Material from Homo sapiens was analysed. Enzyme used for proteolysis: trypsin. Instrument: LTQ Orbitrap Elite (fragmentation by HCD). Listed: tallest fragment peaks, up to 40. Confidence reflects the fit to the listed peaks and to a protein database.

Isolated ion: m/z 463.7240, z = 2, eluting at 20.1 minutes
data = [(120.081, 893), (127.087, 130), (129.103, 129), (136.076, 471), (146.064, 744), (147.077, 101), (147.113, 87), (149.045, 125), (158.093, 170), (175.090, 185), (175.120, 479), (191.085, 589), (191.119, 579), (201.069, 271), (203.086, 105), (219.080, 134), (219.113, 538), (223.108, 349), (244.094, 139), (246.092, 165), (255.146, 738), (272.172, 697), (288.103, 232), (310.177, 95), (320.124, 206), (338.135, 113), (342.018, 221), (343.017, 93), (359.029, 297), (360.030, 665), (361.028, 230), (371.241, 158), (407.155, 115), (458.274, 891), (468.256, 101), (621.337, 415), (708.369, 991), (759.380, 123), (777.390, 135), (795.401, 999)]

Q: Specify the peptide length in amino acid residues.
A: A total of 8 residues.

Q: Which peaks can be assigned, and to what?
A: immonium Y 136.076, y_1-NH3 158.093, y_1 175.120, a_2 191.085, b_2-H2O 201.069, b_2 219.080, y_2-NH3 255.146, y_2 272.172, b_3-H2O 288.103, internal SSY-H2O 320.124, internal SSY 338.135, y_3 371.241, y_4 458.274, y_5 621.337, y_6 708.369, y_7-H2O 777.390, y_7 795.401

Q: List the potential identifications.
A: {"MSSYSVPR": 0.99}